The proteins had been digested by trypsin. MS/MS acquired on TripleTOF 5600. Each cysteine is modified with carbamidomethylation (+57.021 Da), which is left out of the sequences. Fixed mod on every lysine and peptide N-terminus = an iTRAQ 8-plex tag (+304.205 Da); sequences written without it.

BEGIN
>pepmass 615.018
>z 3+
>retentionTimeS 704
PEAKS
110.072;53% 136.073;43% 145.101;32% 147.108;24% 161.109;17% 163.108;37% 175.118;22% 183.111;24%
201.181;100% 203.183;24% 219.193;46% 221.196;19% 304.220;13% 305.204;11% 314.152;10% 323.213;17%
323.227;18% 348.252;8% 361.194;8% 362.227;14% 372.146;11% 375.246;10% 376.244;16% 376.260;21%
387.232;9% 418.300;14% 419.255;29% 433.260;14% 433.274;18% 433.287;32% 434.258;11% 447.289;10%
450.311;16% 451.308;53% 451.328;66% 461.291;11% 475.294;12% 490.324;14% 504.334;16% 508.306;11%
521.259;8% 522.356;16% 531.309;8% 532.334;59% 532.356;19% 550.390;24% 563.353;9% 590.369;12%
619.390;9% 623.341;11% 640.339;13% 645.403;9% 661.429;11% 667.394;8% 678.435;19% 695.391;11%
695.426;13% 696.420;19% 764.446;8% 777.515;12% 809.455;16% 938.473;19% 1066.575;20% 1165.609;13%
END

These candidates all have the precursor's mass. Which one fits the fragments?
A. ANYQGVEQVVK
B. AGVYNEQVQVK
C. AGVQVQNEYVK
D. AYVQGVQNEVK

The answer is AGVYNEQVQVK, option B. The b and y ion matches total 3 for A, 10 for B, 4 for C and 2 for D.

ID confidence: secure
Peak labels: 532.334 (b3) | 451.308 (y1) | 136.073 (immonium Y) | 550.390 (y2) | 678.435 (y3) | 938.473 (b6) | 433.274 (b2) | 809.455 (b5) | 504.334 (a3) | 376.244 (b1) | 1165.609 (b8) | 777.515 (y4) | 695.391 (b4) | 372.146 (int. NEQ) | 661.429 (y3-NH3) | 348.252 (a1)